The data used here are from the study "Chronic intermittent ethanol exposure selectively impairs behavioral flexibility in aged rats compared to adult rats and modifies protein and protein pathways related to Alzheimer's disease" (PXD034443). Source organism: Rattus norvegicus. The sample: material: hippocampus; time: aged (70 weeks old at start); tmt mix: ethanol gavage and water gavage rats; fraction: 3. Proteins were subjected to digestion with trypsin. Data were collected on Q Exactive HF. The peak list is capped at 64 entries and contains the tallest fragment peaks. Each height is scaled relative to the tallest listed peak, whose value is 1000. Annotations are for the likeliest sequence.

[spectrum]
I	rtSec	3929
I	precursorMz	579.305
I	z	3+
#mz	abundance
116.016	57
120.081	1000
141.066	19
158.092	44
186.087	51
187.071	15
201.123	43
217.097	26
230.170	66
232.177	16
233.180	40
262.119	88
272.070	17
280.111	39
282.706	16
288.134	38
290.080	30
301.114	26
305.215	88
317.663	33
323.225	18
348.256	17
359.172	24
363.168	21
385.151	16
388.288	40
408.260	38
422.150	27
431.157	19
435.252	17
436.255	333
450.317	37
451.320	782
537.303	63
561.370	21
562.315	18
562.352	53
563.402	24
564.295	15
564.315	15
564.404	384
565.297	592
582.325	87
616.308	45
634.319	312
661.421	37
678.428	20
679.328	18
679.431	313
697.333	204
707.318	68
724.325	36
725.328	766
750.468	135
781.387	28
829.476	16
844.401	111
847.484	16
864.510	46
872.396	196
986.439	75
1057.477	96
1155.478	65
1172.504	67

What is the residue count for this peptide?
9 amino acid residues.

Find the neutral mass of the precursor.
Neutral mass = 3 × (m/z − 1.00728) = 1734.893 Da.

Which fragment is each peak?
120.081: imm. F, 158.092: int NA-28, 186.087: int NA, 187.071: int AD, 262.119: int FN, 272.070: int EC[Carbamidomethyl]-18, 282.706: y2^2+, 290.080: int EC[Carbamidomethyl], 301.114: int NAD, 305.215: cleaved tag, 408.260: a1, 422.150: int C[Carbamidomethyl]FN, 436.255: b1, 451.320: y1, 537.303: a2, 564.404: y2, 565.297: b2, 661.421: y3-18, 679.431: y3, 697.333: a3, 707.318: b3-18, 725.328: b3, 750.468: y4, 844.401: a4, 847.484: y5-17, 864.510: y5, 872.396: b4, 986.439: b5, 1057.477: b6, 1155.478: b7-17, 1172.504: b7

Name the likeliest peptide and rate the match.
[TMTpro]-MEC[Carbamidomethyl]FNADLK[TMTpro]
ID confidence: near certain

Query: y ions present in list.
y1, y2, y3, y4 and y5.